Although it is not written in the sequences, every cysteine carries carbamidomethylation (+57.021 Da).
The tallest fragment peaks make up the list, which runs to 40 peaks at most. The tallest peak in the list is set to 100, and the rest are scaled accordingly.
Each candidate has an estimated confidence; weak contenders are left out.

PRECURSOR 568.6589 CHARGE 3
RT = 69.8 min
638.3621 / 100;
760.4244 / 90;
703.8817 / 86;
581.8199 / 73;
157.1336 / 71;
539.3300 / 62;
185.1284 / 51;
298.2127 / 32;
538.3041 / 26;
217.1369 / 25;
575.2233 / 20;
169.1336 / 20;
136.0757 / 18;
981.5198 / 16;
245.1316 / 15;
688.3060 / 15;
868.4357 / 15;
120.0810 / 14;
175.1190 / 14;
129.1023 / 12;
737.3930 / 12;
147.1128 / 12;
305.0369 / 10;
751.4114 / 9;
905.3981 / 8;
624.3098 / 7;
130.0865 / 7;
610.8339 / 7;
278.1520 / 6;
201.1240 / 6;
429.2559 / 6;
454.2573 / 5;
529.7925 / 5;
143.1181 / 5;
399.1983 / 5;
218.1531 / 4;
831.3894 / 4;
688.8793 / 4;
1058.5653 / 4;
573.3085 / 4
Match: AILMISPARPDGPPIR [0.99]
Mods: none
Calculated mass: 1702.9552 Da
Precursor mass error: -0.2 ppm
Share of listed intensity explained: 76%
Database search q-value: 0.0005
Precursor neutral mass: 1702.955 Da
Order not shown by the fragments: A1-I2, P7-A8, P10-D11, G12-I15
Peak annotations: 157.1336 a2; 175.1190 y1; 185.1284 b2; 201.1240 int(IS); 217.1369 int(LM-CO); 245.1316 int(LM); 298.2127 b3; 429.2559 b4; 454.2573 y8++; 529.7925 y10-NH3++; 538.3041 y10++; 539.3300 y5; 573.3085 y11-NH3++; 581.8199 y11++; 638.3621 y12++; 703.8817 y13++; 751.4114 y7; 760.4244 y14++; 1058.5653 y10-NH3

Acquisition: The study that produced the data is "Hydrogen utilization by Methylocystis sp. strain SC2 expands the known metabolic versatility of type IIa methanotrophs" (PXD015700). Biological source: Methylocystis hydrogenophila. Proteolysis was carried out with trypsin. MS used: Q Exactive.